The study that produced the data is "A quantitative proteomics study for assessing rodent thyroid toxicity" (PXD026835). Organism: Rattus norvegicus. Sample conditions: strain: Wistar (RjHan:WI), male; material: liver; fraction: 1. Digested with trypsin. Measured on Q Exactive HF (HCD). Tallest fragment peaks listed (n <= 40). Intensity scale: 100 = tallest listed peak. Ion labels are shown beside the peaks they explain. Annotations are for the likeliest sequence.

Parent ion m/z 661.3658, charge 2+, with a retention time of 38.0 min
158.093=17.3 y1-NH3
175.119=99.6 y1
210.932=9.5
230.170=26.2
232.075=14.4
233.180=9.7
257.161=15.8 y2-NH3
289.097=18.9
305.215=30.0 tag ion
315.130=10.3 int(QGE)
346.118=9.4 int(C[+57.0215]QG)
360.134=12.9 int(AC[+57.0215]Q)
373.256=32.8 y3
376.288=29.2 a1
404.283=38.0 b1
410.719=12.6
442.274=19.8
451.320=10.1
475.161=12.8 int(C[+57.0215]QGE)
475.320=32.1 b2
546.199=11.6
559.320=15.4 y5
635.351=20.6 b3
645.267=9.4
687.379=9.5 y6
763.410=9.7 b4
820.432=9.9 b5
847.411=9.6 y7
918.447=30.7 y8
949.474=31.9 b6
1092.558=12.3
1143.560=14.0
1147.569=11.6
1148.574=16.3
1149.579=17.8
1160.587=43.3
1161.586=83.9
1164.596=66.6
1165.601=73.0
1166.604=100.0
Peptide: [+304.2071]-VAC[+57.0215]QGEVVR, very strong
Mods: a TMTpro tag on the N-terminus and carbamidomethylation on C3 | Formula: C49[13C]7H97N15[15N]2O17S | Monoisotopic mass: 1320.7145 Da | Explained intensity: 45% | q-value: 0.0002